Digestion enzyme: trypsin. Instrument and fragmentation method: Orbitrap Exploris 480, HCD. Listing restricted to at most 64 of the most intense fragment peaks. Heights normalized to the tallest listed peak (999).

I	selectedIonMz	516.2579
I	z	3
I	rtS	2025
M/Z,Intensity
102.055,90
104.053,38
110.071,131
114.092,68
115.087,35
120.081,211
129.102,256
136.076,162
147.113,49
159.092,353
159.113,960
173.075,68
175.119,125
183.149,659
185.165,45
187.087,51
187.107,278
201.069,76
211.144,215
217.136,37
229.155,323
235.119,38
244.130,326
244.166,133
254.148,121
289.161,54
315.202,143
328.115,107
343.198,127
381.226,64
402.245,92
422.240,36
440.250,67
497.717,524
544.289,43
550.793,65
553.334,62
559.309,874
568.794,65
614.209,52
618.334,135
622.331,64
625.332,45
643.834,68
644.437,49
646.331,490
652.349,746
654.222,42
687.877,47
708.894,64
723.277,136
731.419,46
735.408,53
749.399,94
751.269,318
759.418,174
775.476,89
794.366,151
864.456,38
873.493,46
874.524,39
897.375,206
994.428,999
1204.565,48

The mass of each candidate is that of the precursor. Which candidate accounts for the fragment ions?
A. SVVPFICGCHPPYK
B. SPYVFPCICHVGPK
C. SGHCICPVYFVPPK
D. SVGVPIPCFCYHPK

Answer: D
Compare the matched b and y ions: 2 for A, 3 for B, 2 for C and 14 for D.

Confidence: secure, 99%
Fragment assignments: imm(H) (110.071), imm(F) (120.081), y1-H2O (129.102), imm(Y) (136.076), y1 (147.113), a2 (159.113), int PC-CO (173.075), int PI-CO (183.149), b2 (187.107), int PC (201.069), int PI (211.144), int HP (235.119), b3 (244.130), y2 (244.166), int GVP (254.148), a4 (315.202), b4 (343.198), y3 (381.226), b5-H2O (422.240), b5 (440.250), y8^2 (497.717), y4 (544.289), b6 (553.334), int PCFCY (614.209), int PCFCYH (751.269), y6 (794.366), y7 (897.375), y8 (994.428), y10 (1204.565)
Likely co-fragmented peptide: VRFNEIWPRELGYINR (4+, m/z 516.28): y1 (175.119), y2 (289.161), y3 (402.245), y5 (622.331), b5 (646.331), b6 (759.418), y7 (864.456)